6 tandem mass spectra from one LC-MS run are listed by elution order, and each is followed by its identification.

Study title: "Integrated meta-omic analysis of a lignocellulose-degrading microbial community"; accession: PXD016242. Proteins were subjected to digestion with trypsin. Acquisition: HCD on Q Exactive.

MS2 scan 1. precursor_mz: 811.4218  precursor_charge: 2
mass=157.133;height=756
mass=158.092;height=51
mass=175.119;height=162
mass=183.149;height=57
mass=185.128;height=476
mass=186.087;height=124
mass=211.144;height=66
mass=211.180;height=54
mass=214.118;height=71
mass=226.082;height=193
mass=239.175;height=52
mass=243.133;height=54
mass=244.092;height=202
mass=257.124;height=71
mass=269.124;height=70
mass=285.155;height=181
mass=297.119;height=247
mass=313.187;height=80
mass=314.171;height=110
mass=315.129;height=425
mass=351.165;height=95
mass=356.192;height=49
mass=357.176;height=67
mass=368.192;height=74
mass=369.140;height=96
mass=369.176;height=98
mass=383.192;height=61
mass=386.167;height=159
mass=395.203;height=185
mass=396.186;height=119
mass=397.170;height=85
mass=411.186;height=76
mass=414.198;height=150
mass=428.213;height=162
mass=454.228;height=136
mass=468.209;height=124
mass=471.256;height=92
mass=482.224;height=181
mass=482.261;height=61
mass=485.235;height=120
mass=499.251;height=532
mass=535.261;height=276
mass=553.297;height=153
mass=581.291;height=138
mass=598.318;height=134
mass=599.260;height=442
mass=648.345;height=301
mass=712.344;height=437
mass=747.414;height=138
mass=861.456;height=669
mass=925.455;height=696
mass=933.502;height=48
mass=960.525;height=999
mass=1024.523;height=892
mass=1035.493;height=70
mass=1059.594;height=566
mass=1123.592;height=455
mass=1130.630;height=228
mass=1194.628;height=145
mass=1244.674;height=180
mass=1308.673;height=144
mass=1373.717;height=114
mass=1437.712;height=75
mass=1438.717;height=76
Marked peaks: 175.119: y_1 | 395.203: y_3 | 599.260: y_5 | 712.344: y_6 | 925.455: y_8 | 1024.523: y_9 | 1123.592: y_10 | 1194.628: y_11 | 1308.673: y_12 | 1437.712: y_13 | 185.128: b_2 | 314.171: b_3 | 428.213: b_4 | 499.251: b_5 | 598.318: b_6 | 158.092: y_1-NH3 | 535.261: y_5-CH4SO | 648.345: y_6-CH4SO | 747.414: y_7-CH4SO | 861.456: y_8-CH4SO | 960.525: y_9-CH4SO | 1059.594: y_10-CH4SO | 1130.630: y_11-CH4SO | 1244.674: y_12-CH4SO | 1373.717: y_13-CH4SO | 411.186: b_4-NH3 | 482.224: b_5-NH3 | 581.291: b_6-NH3 | 157.133: a_2 | 471.256: a_5 | 186.087: int NA | 214.118: int VN | 226.082: int EN-H2O | 243.133: int IE | 244.092: int EN | 285.155: int NAV | 297.119: int ENA-H2O | 313.187: int VVN | 315.129: int ENA | 357.176: int IEN | 414.198: int ENAV | 1438.717: y_13 M+1
Hits: {"AIENAVVNVLGM[+15.9949]GYR": 0.99}
Precursor error: -0.2 ppm; Explained intensity: 86%; Organism: Acetivibrio thermocellus; Residues whose order the peaks leave open: A1-I2, N8-V9, G11-M12, G13-Y14

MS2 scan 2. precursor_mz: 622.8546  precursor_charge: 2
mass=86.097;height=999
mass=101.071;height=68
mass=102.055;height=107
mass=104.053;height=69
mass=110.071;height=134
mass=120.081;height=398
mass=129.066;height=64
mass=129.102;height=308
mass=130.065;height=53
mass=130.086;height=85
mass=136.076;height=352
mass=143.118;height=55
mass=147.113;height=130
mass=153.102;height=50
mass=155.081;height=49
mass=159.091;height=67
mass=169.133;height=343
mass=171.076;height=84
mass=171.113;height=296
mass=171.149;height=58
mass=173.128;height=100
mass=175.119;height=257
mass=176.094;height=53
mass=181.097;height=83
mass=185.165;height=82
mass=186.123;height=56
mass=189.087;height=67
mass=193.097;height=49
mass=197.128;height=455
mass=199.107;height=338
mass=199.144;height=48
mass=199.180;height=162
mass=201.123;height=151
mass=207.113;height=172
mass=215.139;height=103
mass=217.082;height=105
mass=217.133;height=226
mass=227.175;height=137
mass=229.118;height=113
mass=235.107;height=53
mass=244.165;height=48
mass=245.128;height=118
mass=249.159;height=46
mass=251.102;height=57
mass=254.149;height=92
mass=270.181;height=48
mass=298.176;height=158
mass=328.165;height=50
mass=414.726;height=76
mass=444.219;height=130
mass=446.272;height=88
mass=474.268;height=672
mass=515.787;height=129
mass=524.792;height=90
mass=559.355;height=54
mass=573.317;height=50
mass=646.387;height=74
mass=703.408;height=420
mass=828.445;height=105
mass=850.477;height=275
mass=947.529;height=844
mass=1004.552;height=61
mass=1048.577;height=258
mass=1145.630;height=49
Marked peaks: 175.119: y_1 | 446.272: y_4 | 559.355: y_5 | 646.387: y_6 | 703.408: y_7 | 850.477: y_8 | 947.529: y_9 | 474.268: y_9²⁺ | 1048.577: y_10 | 524.792: y_10²⁺ | 1145.630: y_11 | 573.317: y_11²⁺ | 197.128: b_2 | 298.176: b_3 | 515.787: y_10-H2O²⁺ | 169.133: a_2 | 270.181: a_3 | 171.113: int PT-CO | 173.128: int SL-CO | 181.097: int PT-H2O | 199.107: int PT | 201.123: int SL | 217.133: int PF-CO | 245.128: int PF | 86.097: imm(L/I) | 120.081: imm(F)
Hits: {"VPTPFGSLASLR": 0.99}
Precursor error: +1.7 ppm; Explained intensity: 66%; Organism: Coprothermobacter proteolyticus; Residues whose order the peaks leave open: A9-L11

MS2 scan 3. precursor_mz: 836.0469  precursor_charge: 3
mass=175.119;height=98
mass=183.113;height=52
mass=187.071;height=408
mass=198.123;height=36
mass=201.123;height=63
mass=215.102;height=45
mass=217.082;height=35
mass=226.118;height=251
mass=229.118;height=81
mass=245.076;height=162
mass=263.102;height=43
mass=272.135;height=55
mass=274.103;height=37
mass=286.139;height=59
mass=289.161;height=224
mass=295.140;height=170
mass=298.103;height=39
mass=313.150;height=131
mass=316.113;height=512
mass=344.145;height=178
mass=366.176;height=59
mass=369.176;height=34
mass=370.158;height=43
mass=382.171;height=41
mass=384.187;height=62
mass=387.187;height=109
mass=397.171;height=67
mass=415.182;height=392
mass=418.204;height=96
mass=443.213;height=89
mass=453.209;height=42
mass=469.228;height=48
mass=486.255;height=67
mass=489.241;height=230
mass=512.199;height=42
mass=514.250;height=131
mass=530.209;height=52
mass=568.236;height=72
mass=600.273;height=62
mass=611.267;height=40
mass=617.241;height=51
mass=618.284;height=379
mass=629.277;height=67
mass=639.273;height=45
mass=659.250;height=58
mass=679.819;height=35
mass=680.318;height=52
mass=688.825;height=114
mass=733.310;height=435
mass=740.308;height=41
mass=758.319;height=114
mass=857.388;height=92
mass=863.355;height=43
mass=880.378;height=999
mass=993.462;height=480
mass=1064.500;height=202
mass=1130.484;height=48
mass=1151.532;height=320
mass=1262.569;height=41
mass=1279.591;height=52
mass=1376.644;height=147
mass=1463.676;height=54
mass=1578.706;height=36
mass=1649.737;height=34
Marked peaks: 175.119: y_1 | 289.161: y_2 | 418.204: y_3 | 489.241: y_4 | 618.284: y_5 | 733.310: y_6 | 880.378: y_7 | 993.462: y_8 | 1064.500: y_9 | 1151.532: y_10 | 1279.591: y_11 | 1376.644: y_12 | 688.825: y_12²⁺ | 1463.676: y_13 | 1578.706: y_14 | 1649.737: y_15 | 187.071: b_2 | 316.113: b_3 | 415.182: b_4 | 514.250: b_5 | 629.277: b_6 | 758.319: b_7 | 857.388: b_8 | 1130.484: b_11 | 272.135: y_2-NH3 | 600.273: y_5-H2O | 863.355: y_7-NH3 | 1262.569: y_11-NH3 | 679.819: y_12-H2O²⁺ | 680.318: y_12-NH3²⁺ | 298.103: b_3-H2O | 397.171: b_4-H2O | 611.267: b_6-H2O | 740.308: b_7-H2O | 387.187: a_4 | 486.255: a_5 | 198.123: int PQ-CO | 201.123: int EV-CO | 215.102: int VD | 217.082: int DE-CO | 226.118: int PQ | 229.118: int EV | 245.076: int DE | 263.102: int FD | 274.103: int ADS | 286.139: int VAD | 295.140: int SPQ-H2O | 313.150: int SPQ | 344.145: int VDE | 384.187: int PQSA | 443.213: int EVVD
Hits: {"GEEVVDEVADSPQSAIFDEAENR": 0.99}
Precursor error: +1.8 ppm; Explained intensity: 92%; Organism: Coprothermobacter proteolyticus; Residues whose order the peaks leave open: G1-E2

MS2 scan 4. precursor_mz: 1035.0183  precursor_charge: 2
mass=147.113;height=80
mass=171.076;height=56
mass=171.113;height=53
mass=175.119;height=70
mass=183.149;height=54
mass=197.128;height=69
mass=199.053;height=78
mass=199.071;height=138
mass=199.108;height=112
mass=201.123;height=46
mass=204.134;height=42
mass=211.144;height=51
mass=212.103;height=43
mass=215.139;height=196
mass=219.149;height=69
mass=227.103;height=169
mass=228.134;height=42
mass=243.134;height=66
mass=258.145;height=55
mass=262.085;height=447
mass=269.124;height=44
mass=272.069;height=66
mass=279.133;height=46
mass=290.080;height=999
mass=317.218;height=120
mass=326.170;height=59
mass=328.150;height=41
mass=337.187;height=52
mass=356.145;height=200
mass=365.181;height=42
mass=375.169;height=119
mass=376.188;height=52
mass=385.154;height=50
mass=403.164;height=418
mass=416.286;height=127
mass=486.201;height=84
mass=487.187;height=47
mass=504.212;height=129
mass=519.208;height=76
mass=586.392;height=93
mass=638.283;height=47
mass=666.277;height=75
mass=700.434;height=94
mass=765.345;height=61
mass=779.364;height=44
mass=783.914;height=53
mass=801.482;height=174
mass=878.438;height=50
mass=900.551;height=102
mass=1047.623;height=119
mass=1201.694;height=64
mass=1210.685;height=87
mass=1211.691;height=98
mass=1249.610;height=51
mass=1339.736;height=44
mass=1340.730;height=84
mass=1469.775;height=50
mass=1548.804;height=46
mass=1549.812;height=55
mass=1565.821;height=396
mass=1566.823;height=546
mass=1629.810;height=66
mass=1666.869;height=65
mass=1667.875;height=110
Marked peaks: 147.113: y_1 | 317.218: y_3 | 416.286: y_4 | 586.392: y_6 | 700.434: y_7 | 801.482: y_8 | 900.551: y_9 | 1047.623: y_10 | 1210.685: y_11 | 1339.736: y_12 | 1565.821: y_14 | 1666.869: y_15 | 290.080: b_2 | 403.164: b_3 | 504.212: b_4 | 1548.804: y_14-NH3 | 272.069: b_2-H2O | 385.154: b_3-H2O | 486.201: b_4-H2O | 262.085: a_2 | 375.169: a_3 | 171.113: int GI | 197.128: int IT-H2O | 199.108: int TP | 201.123: int VT | 215.139: int IT | 227.103: int PE | 243.134: int EI | 328.150: int TPE | 356.145: int PEE | 519.208: int PEEY | 666.277: int PEEYF | 765.345: int PEEYFV | 1211.691: y_11 M+1 | 1549.812: y_14-NH3 M+1 | 1566.823: y_14 M+1 | 1667.875: y_15 M+1
Hits: {"C[+57.0215]EITPEEYFVTNGIVGIK": 0.99}
Precursor error: +1.6 ppm; Explained intensity: 79%; Organism: Acetivibrio thermocellus; Residues whose order the peaks leave open: C1-E2, P5-E6, G13-I14, G16-I17

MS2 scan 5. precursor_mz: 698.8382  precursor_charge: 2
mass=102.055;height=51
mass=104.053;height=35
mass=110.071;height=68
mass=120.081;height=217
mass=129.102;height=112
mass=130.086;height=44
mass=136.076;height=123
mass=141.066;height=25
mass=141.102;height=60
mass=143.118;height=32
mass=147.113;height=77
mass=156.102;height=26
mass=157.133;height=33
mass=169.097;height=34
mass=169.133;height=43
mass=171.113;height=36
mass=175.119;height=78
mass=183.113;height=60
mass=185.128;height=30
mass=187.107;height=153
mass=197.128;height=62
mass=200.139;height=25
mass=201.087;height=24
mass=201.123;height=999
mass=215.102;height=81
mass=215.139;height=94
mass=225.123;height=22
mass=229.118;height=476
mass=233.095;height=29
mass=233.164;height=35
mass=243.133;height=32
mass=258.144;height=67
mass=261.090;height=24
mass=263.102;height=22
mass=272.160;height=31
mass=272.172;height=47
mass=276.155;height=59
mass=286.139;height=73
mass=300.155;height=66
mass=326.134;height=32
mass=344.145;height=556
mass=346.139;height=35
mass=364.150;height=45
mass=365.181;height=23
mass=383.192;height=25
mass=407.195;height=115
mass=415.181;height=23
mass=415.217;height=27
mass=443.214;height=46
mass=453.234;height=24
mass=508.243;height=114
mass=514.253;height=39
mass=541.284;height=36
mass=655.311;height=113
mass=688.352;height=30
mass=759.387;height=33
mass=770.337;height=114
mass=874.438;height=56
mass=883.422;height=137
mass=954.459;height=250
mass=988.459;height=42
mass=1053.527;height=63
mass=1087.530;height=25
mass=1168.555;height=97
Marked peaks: 147.113: y_1 | 276.155: y_2 | 407.195: y_3 | 508.243: y_4 | 655.311: y_5 | 770.337: y_6 | 883.422: y_7 | 954.459: y_8 | 1053.527: y_9 | 1168.555: y_10 | 229.118: b_2 | 344.145: b_3 | 443.214: b_4 | 514.253: b_5 | 129.102: y_1-H2O | 130.086: y_1-NH3 | 258.144: y_2-H2O | 326.134: b_3-H2O | 201.123: a_2 | 415.217: a_4 | 143.118: int VA-CO | 157.133: int AL-CO | 171.113: int VA | 185.128: int AL | 187.107: int DV-CO | 215.102: int DV | 233.095: int TM | 261.090: int ME | 263.102: int DF | 286.139: int DVA | 300.155: int ALD | 346.139: int DFT-H2O | 364.150: int DFT | 102.055: imm(E) | 104.053: imm(M) | 120.081: imm(F)
Hits: {"DLDVALDFTMEK": 0.99}
Precursor error: +1.9 ppm; Explained intensity: 79%; Organism: Methanothermobacter thermautotrophicus; Residues whose order the peaks leave open: D1-L2

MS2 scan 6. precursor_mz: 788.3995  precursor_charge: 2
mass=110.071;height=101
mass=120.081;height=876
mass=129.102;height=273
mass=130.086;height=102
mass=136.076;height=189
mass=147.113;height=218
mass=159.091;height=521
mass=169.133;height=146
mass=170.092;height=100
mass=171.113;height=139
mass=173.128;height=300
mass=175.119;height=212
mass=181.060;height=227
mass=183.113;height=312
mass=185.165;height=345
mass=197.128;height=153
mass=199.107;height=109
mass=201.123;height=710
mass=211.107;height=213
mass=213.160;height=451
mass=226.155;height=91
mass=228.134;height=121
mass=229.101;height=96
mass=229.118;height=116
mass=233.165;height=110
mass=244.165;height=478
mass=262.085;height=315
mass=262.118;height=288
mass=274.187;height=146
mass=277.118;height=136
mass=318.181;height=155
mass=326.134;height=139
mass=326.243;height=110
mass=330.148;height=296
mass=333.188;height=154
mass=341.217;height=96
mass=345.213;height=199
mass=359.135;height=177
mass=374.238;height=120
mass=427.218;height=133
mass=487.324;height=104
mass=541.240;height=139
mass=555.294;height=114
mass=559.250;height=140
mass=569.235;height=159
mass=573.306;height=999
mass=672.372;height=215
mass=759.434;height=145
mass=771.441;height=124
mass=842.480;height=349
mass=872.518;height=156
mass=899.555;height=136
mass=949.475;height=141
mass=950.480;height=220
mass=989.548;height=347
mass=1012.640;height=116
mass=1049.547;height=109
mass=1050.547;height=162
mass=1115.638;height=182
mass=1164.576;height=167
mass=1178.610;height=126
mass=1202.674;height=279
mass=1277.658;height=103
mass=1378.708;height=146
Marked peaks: 147.113: y_1 | 244.165: y_2 | 345.213: y_3 | 573.306: y_5 | 672.372: y_6 | 771.441: y_7 | 842.480: y_8 | 989.548: y_9 | 229.118: b_2 | 129.102: y_1-H2O | 130.086: y_1-NH3 | 226.155: y_2-H2O | 555.294: y_5-H2O | 211.107: b_2-H2O | 326.134: b_3-H2O | 569.235: b_5-H2O | 201.123: a_2 | 169.133: int VP-CO | 171.113: int AV | 197.128: int VP | 199.107: int TP | 229.101: int PM | 318.181: int FAV | 330.148: int PMT | 359.135: int DGW | 120.081: imm(F) | 159.091: imm(W)
Hits: {"EVDGWFAVVPMTPK": 0.99}
Precursor error: +2.6 ppm; Explained intensity: 53%; Organism: Coprothermobacter proteolyticus; Residues whose order the peaks leave open: E1-V2, D3-W5, P10-M11